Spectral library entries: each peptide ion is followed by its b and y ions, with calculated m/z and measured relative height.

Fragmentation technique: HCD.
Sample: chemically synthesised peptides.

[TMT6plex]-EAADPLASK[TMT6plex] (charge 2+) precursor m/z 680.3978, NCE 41
productMz 359.213 intensity 30 label b1
productMz 376.276 intensity 15 label y1
productMz 430.250 intensity 22 label b2
productMz 463.308 intensity 20 label y2
productMz 501.287 intensity 17 label b3
productMz 534.345 intensity 23 label y3
productMz 616.314 intensity 100 label b4
productMz 647.429 intensity 5 label y4
productMz 713.367 intensity 5 label b5
productMz 744.482 intensity 79 label y5
productMz 826.451 intensity 10 label b6
productMz 859.509 intensity 5 label y6
productMz 897.488 intensity 5 label b7
productMz 930.546 intensity 3 label y7
productMz 984.520 intensity 2 label b8
productMz 1001.583 intensity 6 label y8

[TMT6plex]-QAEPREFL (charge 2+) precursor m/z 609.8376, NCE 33
productMz 132.102 intensity 3 label y1
productMz 279.170 intensity 6 label y2
productMz 358.229 intensity 17 label b1
productMz 406.235 intensity 13 label b5²⁺
productMz 429.266 intensity 12 label b2
productMz 470.756 intensity 13 label b6²⁺
productMz 544.290 intensity 6 label b7²⁺
productMz 558.308 intensity 100 label b3
productMz 661.367 intensity 88 label y5
productMz 790.409 intensity 2 label y6
productMz 861.446 intensity 11 label y7

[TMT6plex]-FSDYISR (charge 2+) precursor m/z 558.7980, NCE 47
productMz 175.119 intensity 28 label y1
productMz 262.151 intensity 7 label y2
productMz 375.235 intensity 3 label y3
productMz 377.239 intensity 8 label b1
productMz 464.271 intensity 7 label b2
productMz 538.298 intensity 30 label y4
productMz 579.298 intensity 100 label b3
productMz 653.325 intensity 2 label y5
productMz 740.357 intensity 5 label y6
productMz 742.361 intensity 13 label b4

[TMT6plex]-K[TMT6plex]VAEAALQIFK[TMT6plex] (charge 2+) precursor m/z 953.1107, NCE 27
productMz 376.276 intensity 82 label y1
productMz 523.344 intensity 100 label y2
productMz 587.428 intensity 77 label b1
productMz 635.400 intensity 50 label b8²⁺
productMz 636.428 intensity 41 label y3
productMz 686.497 intensity 45 label b2
productMz 691.942 intensity 50 label b9²⁺
productMz 757.534 intensity 19 label b3
productMz 764.487 intensity 42 label y4
productMz 765.476 intensity 36 label b10²⁺
productMz 877.571 intensity 19 label y5
productMz 886.576 intensity 47 label b4
productMz 948.608 intensity 25 label y6
productMz 957.613 intensity 26 label b5
productMz 1019.645 intensity 51 label y7
productMz 1028.651 intensity 26 label b6
productMz 1141.734 intensity 30 label b7
productMz 1148.688 intensity 20 label y8
productMz 1219.725 intensity 31 label y9
productMz 1269.793 intensity 37 label b8
productMz 1318.793 intensity 39 label y10
productMz 1382.877 intensity 43 label b9
productMz 1529.946 intensity 27 label b10

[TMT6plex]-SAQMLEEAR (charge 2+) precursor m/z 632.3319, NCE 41
productMz 175.119 intensity 75 label y1
productMz 246.156 intensity 93 label y2
productMz 317.202 intensity 29 label b1
productMz 375.199 intensity 26 label y3
productMz 388.239 intensity 25 label b2
productMz 504.241 intensity 7 label y4
productMz 516.298 intensity 100 label b3
productMz 617.325 intensity 11 label y5
productMz 647.338 intensity 85 label b4
productMz 748.366 intensity 10 label y6
productMz 760.422 intensity 32 label b5
productMz 876.424 intensity 7 label y7
productMz 889.465 intensity 31 label b6
productMz 947.461 intensity 12 label y8
productMz 1018.508 intensity 11 label b7

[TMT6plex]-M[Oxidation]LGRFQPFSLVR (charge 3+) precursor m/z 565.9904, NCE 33
productMz 175.119 intensity 100 label y1
productMz 359.716 intensity 17 label y6²⁺
productMz 603.841 intensity 17 label y10²⁺
productMz 655.350 intensity 17 label b9²⁺
productMz 660.383 intensity 17 label y11²⁺
productMz 711.892 intensity 33 label b10²⁺
productMz 718.425 intensity 50 label y6
productMz 761.426 intensity 17 label b11²⁺

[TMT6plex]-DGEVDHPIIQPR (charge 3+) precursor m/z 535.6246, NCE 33
productMz 175.119 intensity 3 label y1
productMz 272.172 intensity 9 label y2
productMz 345.197 intensity 4 label b1
productMz 362.229 intensity 55 label y6²⁺
productMz 400.230 intensity 10 label y3
productMz 402.219 intensity 2 label b2
productMz 430.759 intensity 10 label y7²⁺
productMz 441.711 intensity 43 label b6²⁺
productMz 490.238 intensity 4 label b7²⁺
productMz 513.314 intensity 52 label y4
productMz 531.261 intensity 23 label b3
productMz 537.806 intensity 2 label y9²⁺
productMz 546.780 intensity 7 label b8²⁺
productMz 602.328 intensity 2 label y10²⁺
productMz 603.322 intensity 4 label b9²⁺
productMz 626.398 intensity 26 label y5
productMz 630.330 intensity 10 label b4
productMz 630.838 intensity 1 label y11²⁺
productMz 667.351 intensity 2 label b10²⁺
productMz 723.451 intensity 99 label y6
productMz 745.357 intensity 100 label b5
productMz 860.510 intensity 2 label y7
productMz 882.415 intensity 15 label b6

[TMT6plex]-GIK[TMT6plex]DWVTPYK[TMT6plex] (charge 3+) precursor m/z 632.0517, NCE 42
productMz 287.192 intensity 7 label b1
productMz 318.700 intensity 4 label y3²⁺
productMz 376.276 intensity 29 label y1
productMz 379.270 intensity 3 label b3²⁺
productMz 400.276 intensity 5 label b2
productMz 436.784 intensity 100 label b4²⁺
productMz 529.824 intensity 26 label b5²⁺
productMz 539.339 intensity 14 label y2
productMz 579.358 intensity 12 label b6²⁺
productMz 629.882 intensity 6 label b7²⁺
productMz 636.392 intensity 49 label y3
productMz 737.440 intensity 19 label y4
productMz 747.940 intensity 1 label y8²⁺
productMz 836.508 intensity 3 label y5
productMz 872.561 intensity 12 label b4
productMz 1022.587 intensity 5 label y6
productMz 1058.640 intensity 5 label b5
productMz 1157.708 intensity 2 label b6

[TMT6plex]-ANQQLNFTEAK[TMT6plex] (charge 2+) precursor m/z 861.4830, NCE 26
productMz 301.207 intensity 40 label b1
productMz 376.276 intensity 64 label y1
productMz 415.250 intensity 34 label b2
productMz 447.313 intensity 100 label y2
productMz 543.309 intensity 42 label b3
productMz 576.355 intensity 34 label y3
productMz 671.367 intensity 68 label b4
productMz 677.403 intensity 48 label y4
productMz 711.383 intensity 4 label y10²⁺
productMz 784.451 intensity 70 label b5
productMz 824.472 intensity 44 label y5
productMz 898.494 intensity 40 label b6
productMz 938.514 intensity 80 label y6
productMz 1045.563 intensity 38 label b7
productMz 1051.599 intensity 58 label y7
productMz 1146.610 intensity 24 label b8
productMz 1179.657 intensity 32 label y8
productMz 1275.653 intensity 60 label b9
productMz 1307.716 intensity 18 label y9
productMz 1346.690 intensity 36 label b10
productMz 1421.759 intensity 34 label y10

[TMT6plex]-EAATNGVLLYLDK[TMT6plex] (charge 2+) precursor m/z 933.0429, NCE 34
productMz 359.213 intensity 33 label b1
productMz 376.276 intensity 100 label y1
productMz 430.250 intensity 25 label b2
productMz 491.303 intensity 21 label y2
productMz 501.287 intensity 29 label b3
productMz 602.335 intensity 17 label b4
productMz 604.387 intensity 25 label y3
productMz 716.378 intensity 12 label b5
productMz 767.450 intensity 29 label y4
productMz 773.399 intensity 17 label b6
productMz 872.468 intensity 33 label b7
productMz 880.534 intensity 21 label y5
productMz 985.552 intensity 25 label b8
productMz 993.618 intensity 21 label y6
productMz 1098.636 intensity 21 label b9
productMz 1149.708 intensity 8 label y8
productMz 1261.699 intensity 12 label b10
productMz 1263.751 intensity 8 label y9
productMz 1364.799 intensity 8 label y10
productMz 1374.783 intensity 4 label b11
productMz 1435.836 intensity 4 label y11
productMz 1489.810 intensity 12 label b12
productMz 1506.873 intensity 8 label y12

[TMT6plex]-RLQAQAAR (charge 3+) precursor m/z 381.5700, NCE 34
productMz 175.119 intensity 100 label y1
productMz 193.639 intensity 9 label b1²⁺
productMz 246.156 intensity 49 label y2
productMz 250.181 intensity 2 label b2²⁺
productMz 314.211 intensity 6 label b3²⁺
productMz 317.193 intensity 24 label y3
productMz 349.729 intensity 5 label b4²⁺
productMz 413.758 intensity 34 label b5²⁺
productMz 445.252 intensity 18 label y4
productMz 449.277 intensity 14 label b6²⁺
productMz 484.796 intensity 9 label b7²⁺
productMz 499.355 intensity 15 label b2
productMz 516.289 intensity 16 label y5
productMz 644.347 intensity 6 label y6
productMz 698.451 intensity 2 label b4
productMz 757.432 intensity 7 label y7
productMz 826.510 intensity 3 label b5

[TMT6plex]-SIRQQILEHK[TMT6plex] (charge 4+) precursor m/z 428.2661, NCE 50
productMz 257.171 intensity 13 label y2²⁺
productMz 293.697 intensity 56 label b3²⁺
productMz 317.202 intensity 41 label b1
productMz 357.727 intensity 31 label b4²⁺
productMz 376.276 intensity 100 label y1
productMz 421.756 intensity 49 label b5²⁺
productMz 430.286 intensity 30 label b2
productMz 478.298 intensity 7 label b6²⁺
productMz 513.335 intensity 17 label y2
productMz 534.840 intensity 1 label b7²⁺
productMz 586.387 intensity 16 label b3
productMz 642.377 intensity 4 label y3
productMz 697.427 intensity 19 label y9²⁺
productMz 714.446 intensity 10 label b4
productMz 755.461 intensity 2 label y4
productMz 842.505 intensity 8 label b5
productMz 955.589 intensity 2 label b6

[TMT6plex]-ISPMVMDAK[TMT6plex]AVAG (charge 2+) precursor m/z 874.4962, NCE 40
productMz 147.076 intensity 2 label y2
productMz 343.254 intensity 100 label b1
productMz 430.286 intensity 77 label b2
productMz 527.339 intensity 5 label b3
productMz 658.380 intensity 30 label b4
productMz 674.440 intensity 13 label y5
productMz 716.409 intensity 28 label b9²⁺
productMz 745.477 intensity 29 label y6
productMz 751.927 intensity 18 label b10²⁺
productMz 757.448 intensity 24 label b5
productMz 801.462 intensity 4 label b11²⁺
productMz 888.488 intensity 7 label b6
productMz 991.544 intensity 7 label y8
productMz 1003.515 intensity 36 label b7
productMz 1074.552 intensity 9 label b8
productMz 1221.653 intensity 3 label y10
productMz 1318.706 intensity 7 label y11
productMz 1405.738 intensity 4 label y12

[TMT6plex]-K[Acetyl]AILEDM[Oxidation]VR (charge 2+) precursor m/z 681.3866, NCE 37
productMz 175.119 intensity 92 label y1
productMz 274.187 intensity 21 label y2
productMz 349.244 intensity 9 label b4²⁺
productMz 400.276 intensity 100 label b1
productMz 413.765 intensity 4 label b5²⁺
productMz 421.223 intensity 24 label y3
productMz 471.313 intensity 78 label b2
productMz 536.250 intensity 8 label y4
productMz 584.397 intensity 94 label b3
productMz 665.292 intensity 3 label y5
productMz 697.481 intensity 47 label b4
productMz 778.376 intensity 5 label y6
productMz 826.524 intensity 32 label b5
productMz 891.460 intensity 3 label y7
productMz 941.551 intensity 82 label b6
productMz 962.498 intensity 7 label y8
productMz 1088.586 intensity 5 label b7
productMz 1187.654 intensity 3 label b8